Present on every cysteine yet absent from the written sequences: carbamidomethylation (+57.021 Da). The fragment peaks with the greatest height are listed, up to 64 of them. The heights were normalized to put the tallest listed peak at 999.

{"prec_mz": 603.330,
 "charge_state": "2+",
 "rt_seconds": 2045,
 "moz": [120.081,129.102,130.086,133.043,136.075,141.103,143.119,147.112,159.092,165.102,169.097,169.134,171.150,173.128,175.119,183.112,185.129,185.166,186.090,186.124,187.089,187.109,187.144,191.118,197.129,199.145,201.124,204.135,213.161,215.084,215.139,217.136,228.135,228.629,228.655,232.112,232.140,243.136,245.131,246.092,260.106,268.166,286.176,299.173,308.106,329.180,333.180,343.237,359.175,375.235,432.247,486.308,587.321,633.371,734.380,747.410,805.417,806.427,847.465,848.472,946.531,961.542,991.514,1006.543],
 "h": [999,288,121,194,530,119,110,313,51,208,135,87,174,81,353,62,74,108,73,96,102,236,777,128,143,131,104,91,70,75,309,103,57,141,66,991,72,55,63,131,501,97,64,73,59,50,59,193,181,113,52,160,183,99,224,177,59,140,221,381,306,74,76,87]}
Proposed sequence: TLNALNFVEGK 99%
Mods: none; Chemical formula: C54H88N14O17; Matched intensity: 33%; Cleavages seen: 7 of 10; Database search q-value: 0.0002; Neutral mass: 1204.645 Da
Fragment annotation:
120.081,imm(F)
129.102,y1-H2O
130.086,y1-NH3
147.112,y1
186.124,y2-H2O
187.109,y2-NH3
187.144,a2
197.129,b2-H2O
204.135,y2
215.139,b2
299.173,int LNA
329.180,b3
333.180,y3
432.247,y4
806.427,y7
991.514,y9
Further peaks fit a co-eluting peptide: CVVIFPDSIR/2 at m/z 603.32, with y1 175.119, b2 260.106, b3 359.175, y3 375.235, y6 734.380, y7 847.465, y8 946.531

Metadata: The protein sample was treated with trypsin for digestion. Instrument: Q Exactive HF (fragmentation by HCD).